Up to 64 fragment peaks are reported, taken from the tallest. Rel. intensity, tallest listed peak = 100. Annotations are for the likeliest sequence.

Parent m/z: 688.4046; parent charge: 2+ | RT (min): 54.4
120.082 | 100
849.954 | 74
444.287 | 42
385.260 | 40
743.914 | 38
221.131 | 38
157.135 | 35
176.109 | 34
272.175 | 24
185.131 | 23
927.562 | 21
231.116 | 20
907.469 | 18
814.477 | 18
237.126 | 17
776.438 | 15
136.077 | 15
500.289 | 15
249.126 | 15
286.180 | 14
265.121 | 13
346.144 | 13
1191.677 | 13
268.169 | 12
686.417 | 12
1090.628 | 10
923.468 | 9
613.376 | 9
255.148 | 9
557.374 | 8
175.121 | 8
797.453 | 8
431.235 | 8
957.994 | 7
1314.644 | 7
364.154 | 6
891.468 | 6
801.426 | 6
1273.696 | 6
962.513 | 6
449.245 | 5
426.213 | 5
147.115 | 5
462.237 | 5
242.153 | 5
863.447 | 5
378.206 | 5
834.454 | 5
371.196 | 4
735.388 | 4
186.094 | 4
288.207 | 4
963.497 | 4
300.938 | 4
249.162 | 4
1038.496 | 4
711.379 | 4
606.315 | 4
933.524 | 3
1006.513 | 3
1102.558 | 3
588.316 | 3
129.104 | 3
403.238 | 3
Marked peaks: 129.104 = y1-H2O; 136.077 = imm. Y; 147.115 = y1; 157.135 = a2; 185.131 = b2; 268.169 = b3-H2O; 286.180 = b3; 371.196 = int(LQE); 378.206 = int(ITY); 431.235 = b4-H2O; 444.287 = y4; 449.245 = b4; 557.374 = y5; 686.417 = y6; 797.453 = y7-NH3; 801.426 = b7-H2O; 814.477 = y7; 927.562 = y8; 1090.628 = y9; 1191.677 = y10
Peptide call: AITYLQELPSIK
Match confidence: very high, 99%
Competing matches: none
PTMs: none
Calculated mass: 1374.7759 Da
Backbone bonds with an ion: 8 of 11
Protein match: Aldehyde-alcohol dehydrogenase (adhE, A0AB35G039)
Residues: 490-501
Organism: Leuconostoc gelidum
Neutral mass: 1374.795 Da
Termini: one end was not made by the enzyme

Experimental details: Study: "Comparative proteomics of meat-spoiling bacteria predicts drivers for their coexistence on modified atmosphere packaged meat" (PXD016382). The sample was digested using trypsin. Acquisition: HCD on Q Exactive HF-X.